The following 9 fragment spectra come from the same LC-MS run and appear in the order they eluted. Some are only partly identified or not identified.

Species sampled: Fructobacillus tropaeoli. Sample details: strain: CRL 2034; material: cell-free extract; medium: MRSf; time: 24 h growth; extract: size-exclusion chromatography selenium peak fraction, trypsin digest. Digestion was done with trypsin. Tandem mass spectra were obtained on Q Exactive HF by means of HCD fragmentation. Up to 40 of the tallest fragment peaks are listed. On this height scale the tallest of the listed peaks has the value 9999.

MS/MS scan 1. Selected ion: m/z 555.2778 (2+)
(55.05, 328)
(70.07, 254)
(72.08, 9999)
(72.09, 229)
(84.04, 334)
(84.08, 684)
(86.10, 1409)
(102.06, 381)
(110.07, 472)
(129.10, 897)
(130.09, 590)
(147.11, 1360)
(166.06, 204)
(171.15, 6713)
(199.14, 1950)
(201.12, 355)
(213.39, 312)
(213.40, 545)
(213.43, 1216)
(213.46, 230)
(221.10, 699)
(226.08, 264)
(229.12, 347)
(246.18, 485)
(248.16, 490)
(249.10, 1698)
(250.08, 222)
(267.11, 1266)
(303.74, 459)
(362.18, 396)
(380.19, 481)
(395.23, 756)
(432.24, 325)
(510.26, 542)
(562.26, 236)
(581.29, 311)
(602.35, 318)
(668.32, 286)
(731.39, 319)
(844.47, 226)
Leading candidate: VVENSADFTK 0.99
Formula: C48H76N12O18; Cleavages seen: 7 of 9; From protein: XRE family transcriptional regulator (FTRO_0012280, A0A3F3H0U1); Position in protein: 120-129; Protein's organism: Fructobacillus tropaeoli; Observed mass: 1108.541 Da; Residues whose order the peaks leave open: E3-N4
Peak identities: V immonium = 72.08; E-H2O immonium = 84.04; K-NH3 immonium = 84.08; E immonium = 102.06; y1-H2O = 129.10; y1-NH3 = 130.09; y1 = 147.11; a2 = 171.15; b2 = 199.14; VE-CO internal = 201.12; VE internal = 229.12; y2 = 248.16; y3 = 395.23; y4 = 510.26; y5 = 581.29; y6 = 668.32
Looks chimeric with: EHIEAVGEVK/2 at m/z 555.79, with y2 = 246.18; b2 = 267.11; b3 = 380.19; y4 = 432.24; y6 = 602.35; y8 = 844.47

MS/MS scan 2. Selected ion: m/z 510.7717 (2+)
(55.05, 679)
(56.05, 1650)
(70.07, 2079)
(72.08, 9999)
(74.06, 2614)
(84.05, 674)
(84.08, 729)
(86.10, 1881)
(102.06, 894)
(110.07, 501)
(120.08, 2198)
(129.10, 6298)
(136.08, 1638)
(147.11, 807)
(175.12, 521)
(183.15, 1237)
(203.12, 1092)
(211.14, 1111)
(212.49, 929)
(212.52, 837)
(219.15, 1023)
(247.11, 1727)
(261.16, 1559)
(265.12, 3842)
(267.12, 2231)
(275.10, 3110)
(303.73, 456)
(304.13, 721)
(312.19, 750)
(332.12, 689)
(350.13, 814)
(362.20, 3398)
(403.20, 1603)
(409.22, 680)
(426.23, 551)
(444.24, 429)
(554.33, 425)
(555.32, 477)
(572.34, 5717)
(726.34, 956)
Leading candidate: EYGVPITNK 0.99
Formula: C46H73N11O15; Cleavages seen: 5 of 8; Observed mass: 1019.529 Da; Residues whose order the peaks leave open: E1-G3, P5-I6
Peak identities: P immonium = 70.07; V immonium = 72.08; T immonium = 74.06; E-H2O immonium = 84.05; K-NH3 immonium = 84.08; L/I immonium = 86.10; a1 = 102.06; y1-H2O = 129.10; Y immonium = 136.08; y1 = 147.11; PI-CO internal = 183.15; PI internal = 211.14; y2 = 261.16; a2 = 265.12; b2-H2O = 275.10; PIT internal = 312.19; b3-H2O = 332.12; b3 = 350.13; y3 = 362.20; PITN internal = 426.23; y5-H2O = 554.33; y5-NH3 = 555.32; y5 = 572.34

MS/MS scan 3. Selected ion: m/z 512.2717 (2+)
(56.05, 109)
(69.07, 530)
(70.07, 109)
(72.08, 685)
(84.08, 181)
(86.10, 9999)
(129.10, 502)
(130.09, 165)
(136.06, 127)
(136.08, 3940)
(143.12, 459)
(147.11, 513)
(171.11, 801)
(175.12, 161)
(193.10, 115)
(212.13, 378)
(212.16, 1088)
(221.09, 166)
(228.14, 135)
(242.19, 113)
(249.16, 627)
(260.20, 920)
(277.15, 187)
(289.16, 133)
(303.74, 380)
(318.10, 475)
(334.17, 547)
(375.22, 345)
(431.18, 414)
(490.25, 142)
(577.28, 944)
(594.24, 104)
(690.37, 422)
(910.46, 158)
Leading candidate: IGYISDDIK 0.99
Formula: C46H74N10O16; Cleavages seen: 8 of 8; From protein: Glucose uptake protein GlcU (GlcU) (FTRO_0031510, A0A3F3HEC7); Position in protein: 180-188; Protein's organism: Fructobacillus tropaeoli; Observed mass: 1022.529 Da; Residues whose order the peaks leave open: none
Peak identities: K-NH3 immonium = 84.08; L/I immonium = 86.10; y1-H2O = 129.10; y1-NH3 = 130.09; Y immonium = 136.08; a2 = 143.12; y1 = 147.11; b2 = 171.11; GY-CO internal = 193.10; GY internal = 221.09; y2-H2O = 242.19; YI-CO internal = 249.16; y2 = 260.20; YI internal = 277.15; SDD internal = 318.10; b3 = 334.17; y3 = 375.22; ISDD internal = 431.18; y4 = 490.25; y5 = 577.28; y6 = 690.37; y8 = 910.46

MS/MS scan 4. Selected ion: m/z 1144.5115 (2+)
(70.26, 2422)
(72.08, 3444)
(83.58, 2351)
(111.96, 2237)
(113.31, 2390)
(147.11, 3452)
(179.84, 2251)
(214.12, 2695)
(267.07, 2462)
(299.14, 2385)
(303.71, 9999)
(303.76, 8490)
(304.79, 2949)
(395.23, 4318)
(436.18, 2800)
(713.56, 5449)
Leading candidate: VNGQAVDFTM(ox)DNDQDQVTFK 0.60
Observed mass: 2287.008 Da
Peak identities: V immonium = 72.08; y1 = 147.11; b2 = 214.12; y3 = 395.23

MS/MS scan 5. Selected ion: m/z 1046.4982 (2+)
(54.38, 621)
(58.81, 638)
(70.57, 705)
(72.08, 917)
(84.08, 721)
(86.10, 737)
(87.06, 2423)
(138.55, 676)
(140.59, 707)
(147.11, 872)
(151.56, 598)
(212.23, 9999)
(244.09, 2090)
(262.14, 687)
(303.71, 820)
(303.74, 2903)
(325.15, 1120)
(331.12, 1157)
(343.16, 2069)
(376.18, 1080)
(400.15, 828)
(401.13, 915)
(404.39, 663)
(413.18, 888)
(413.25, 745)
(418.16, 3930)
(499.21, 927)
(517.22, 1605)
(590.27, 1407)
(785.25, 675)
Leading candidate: SSNEVLANTNMLLDDVNDK 0.90
Formula: C85H142N24O35S; Cleavages seen: 6 of 18; From protein: Contains an MCP-like domain (FTRO_0060140, A0A3F3HA42); Position in protein: 46-64; Protein's organism: Fructobacillus tropaeoli; Observed mass: 2090.982 Da; Residues whose order the peaks leave open: S1-E4, L6-D14, D15-V16
Peak identities: V immonium = 72.08; K-NH3 immonium = 84.08; L/I immonium = 86.10; N immonium = 87.06; y1 = 147.11; y2 = 262.14; NEV-H2O internal = 325.15; SNE internal = 331.12; NEV internal = 343.16; y3 = 376.18; b4-H2O = 400.15; b4-NH3 = 401.13; b4 = 418.16; b5 = 517.22; y5 = 590.27

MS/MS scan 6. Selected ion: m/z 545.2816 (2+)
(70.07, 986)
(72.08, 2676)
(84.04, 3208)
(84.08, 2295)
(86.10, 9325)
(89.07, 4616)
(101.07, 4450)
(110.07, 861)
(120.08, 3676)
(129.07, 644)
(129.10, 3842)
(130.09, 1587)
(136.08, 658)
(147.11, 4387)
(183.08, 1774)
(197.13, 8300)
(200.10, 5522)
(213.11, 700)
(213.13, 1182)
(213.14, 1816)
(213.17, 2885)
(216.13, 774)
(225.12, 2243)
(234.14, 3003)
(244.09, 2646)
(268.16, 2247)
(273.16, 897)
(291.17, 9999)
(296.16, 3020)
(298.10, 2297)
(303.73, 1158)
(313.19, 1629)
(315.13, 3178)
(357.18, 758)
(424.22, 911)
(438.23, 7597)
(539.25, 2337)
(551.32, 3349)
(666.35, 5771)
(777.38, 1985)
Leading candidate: (pyro)-QLAQDLFGSK 0.99
Formula: C49H76N12O16; Cleavages seen: 8 of 9; From protein: ATP-binding subunit ClpA (ClpA) (FTRO_0080070, A0A3F3H4L1); Position in protein: 475-484; Protein's organism: Fructobacillus tropaeoli; Observed mass: 1088.549 Da; Residues whose order the peaks leave open: Q1-L2
Peak identities: a1 = 84.04; K-NH3 immonium = 84.08; L/I immonium = 86.10; Q immonium = 101.07; F immonium = 120.08; y1-H2O = 129.10; y1-NH3 = 130.09; y1 = 147.11; a2 = 197.13; AQ internal = 200.10; y2-H2O = 216.13; b2 = 225.12; y2 = 234.14; QD internal = 244.09; a3 = 268.16; y3-H2O = 273.16; y3 = 291.17; b3 = 296.16; LAQ internal = 313.19; AQD internal = 315.13; QDL internal = 357.18; b4 = 424.22; y4 = 438.23; b5 = 539.25; y5 = 551.32; y6 = 666.35; y7-NH3 = 777.38

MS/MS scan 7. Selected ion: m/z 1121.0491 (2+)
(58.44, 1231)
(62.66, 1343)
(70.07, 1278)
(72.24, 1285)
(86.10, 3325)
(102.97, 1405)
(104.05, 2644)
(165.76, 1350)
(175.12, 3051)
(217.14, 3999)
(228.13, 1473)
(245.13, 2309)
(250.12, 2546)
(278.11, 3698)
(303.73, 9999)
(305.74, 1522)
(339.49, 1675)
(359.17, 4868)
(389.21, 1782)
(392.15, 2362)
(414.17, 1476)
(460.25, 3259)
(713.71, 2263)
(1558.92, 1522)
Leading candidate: MINYNYAVENDIVELAVDR 0.90
Formula: C98H153N25O33S; Cleavages seen: 5 of 18; From protein: Guanylate kinase (gmk, A0ABN9YTQ3); Position in protein: 160-178; Protein's organism: Fructobacillus tropaeoli; Observed mass: 2240.084 Da; Residues whose order the peaks leave open: M1-I2, Y4-L15, V17-D18
Peak identities: L/I immonium = 86.10; M immonium = 104.05; y1 = 175.12; a2 = 217.14; IN internal = 228.13; b2 = 245.13; NY-CO internal = 250.12; NY internal = 278.11; b3 = 359.17; y3 = 389.21; NYN internal = 392.15; y4 = 460.25

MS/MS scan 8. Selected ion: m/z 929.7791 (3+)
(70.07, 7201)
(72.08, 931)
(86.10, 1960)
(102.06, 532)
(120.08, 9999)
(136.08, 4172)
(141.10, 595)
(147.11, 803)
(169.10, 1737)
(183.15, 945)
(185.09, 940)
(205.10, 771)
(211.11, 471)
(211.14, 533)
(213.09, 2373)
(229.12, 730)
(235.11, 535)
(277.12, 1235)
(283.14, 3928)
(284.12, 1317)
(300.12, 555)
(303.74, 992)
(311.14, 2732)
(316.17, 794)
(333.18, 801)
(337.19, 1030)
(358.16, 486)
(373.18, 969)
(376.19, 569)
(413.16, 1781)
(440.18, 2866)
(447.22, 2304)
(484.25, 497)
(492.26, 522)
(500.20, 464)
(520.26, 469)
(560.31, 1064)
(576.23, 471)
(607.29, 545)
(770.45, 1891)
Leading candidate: YFEVEPAPAFGFSPDAEYPIINGEK 0.90
Formula: C132H183N27O40; Cleavages seen: 7 of 24; From protein: Acetylornithine deacetylase/Succinyl-diaminopimelate desuccinylase or related deacylase (ArgE) (FTRO_0013150, A0A3F3H6M6); Position in protein: 163-187; Protein's organism: Fructobacillus tropaeoli; Observed mass: 2786.315 Da; Residues whose order the peaks leave open: Y1-F2, V4-Y18, P19-I20, G23-E24
Peak identities: P immonium = 70.07; V immonium = 72.08; L/I immonium = 86.10; E immonium = 102.06; F immonium = 120.08; Y immonium = 136.08; PA-CO internal = 141.10; y1 = 147.11; PA internal = 169.10; PI-CO internal = 183.15; SP internal = 185.09; FG internal = 205.10; EV-H2O internal = 211.11; PI internal = 211.14; PD internal = 213.09; EV internal = 229.12; FS internal = 235.11; FE internal = 277.12; a2 = 283.14; SPD internal = 300.12; b2 = 311.14; PAF internal = 316.17; y3 = 333.18; PAPA internal = 337.19; EVE internal = 358.16; PAFG internal = 373.18; FEV internal = 376.19; PDAE internal = 413.16; b3 = 440.18; y4 = 447.22; PAFGF internal = 520.26; y5 = 560.31; PDAEY internal = 576.23; PAFGFS internal = 607.29; y7 = 770.45

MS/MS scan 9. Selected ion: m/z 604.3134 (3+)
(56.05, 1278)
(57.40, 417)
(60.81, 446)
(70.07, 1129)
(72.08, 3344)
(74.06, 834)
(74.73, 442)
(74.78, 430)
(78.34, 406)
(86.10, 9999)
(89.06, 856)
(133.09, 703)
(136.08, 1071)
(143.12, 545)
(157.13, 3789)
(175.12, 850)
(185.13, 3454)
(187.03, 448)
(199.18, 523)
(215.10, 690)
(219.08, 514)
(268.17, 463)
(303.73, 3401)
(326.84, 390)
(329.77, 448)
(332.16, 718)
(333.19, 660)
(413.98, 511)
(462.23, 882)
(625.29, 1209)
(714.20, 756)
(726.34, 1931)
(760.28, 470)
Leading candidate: ALVDELAM(ox)LLTYEASR 0.90
Formula: C79H131N19O27S; Cleavages seen: 6 of 15; From protein: Uracil phosphoribosyltransferase (upp, A0A3F3H0M6); Position in protein: 31-46; Protein's organism: Fructobacillus tropaeoli; Observed mass: 1809.918 Da; Residues whose order the peaks leave open: A1-L2, V3-L10, A14-S15
Peak identities: V immonium = 72.08; T immonium = 74.06; L/I immonium = 86.10; Y immonium = 136.08; a2 = 157.13; y1 = 175.12; b2 = 185.13; VD internal = 215.10; AM(ox) internal = 219.08; LAM(ox) internal = 332.16; y3 = 333.19; y4 = 462.23; y5 = 625.29; y6 = 726.34